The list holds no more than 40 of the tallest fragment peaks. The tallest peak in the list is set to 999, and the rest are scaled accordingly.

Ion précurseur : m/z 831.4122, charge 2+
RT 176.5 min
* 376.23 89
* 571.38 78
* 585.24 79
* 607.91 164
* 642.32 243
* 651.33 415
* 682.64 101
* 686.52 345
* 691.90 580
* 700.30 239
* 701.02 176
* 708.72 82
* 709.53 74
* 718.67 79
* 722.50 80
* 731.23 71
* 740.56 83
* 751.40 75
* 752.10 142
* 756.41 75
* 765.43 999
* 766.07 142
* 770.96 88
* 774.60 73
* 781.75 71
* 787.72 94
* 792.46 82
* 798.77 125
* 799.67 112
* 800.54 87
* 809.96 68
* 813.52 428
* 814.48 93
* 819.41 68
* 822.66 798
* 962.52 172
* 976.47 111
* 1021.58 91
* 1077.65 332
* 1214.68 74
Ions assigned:
585.24 → y5
700.30 → y6
813.52 → y7
976.47 → y8
571.38 → b3
686.52 → b4
962.52 → b6
1077.65 → b7
1214.68 → b8
607.91 → b8^2+
651.33 → b9^2+
701.02 → b10^2+
765.43 → b11^2+
822.66 → parent-H2O^2+
814.48 → y7 isotope
Proposed sequence: (tmt)-EVLDYIDHSVEN [0.99]
Elemental formula: C70[13C]4H113N16[15N]O26; Mass error: -2.9 ppm; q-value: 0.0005; Protein: Cytochrome P450 2B3 (Cyp2b3, P13107); Protein positions: 240-251; Observed mass: 1660.810 Da; Residues the ladder does not order: E1-L3

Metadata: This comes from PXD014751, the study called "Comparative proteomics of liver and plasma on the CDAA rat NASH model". Biological source: Rattus norvegicus. Recorded for this sample: strain: Han Wistar (RjHan:WI); time: 12 weeks on diet; diet: CDAA and CSAA animals mixed in one TMT plex. Proteolytic enzyme: trypsin. Spectra from Orbitrap Fusion Lumos, fragmentation method CID. Low-resolution MS/MS; allow 0.5 m/z on fragment masses.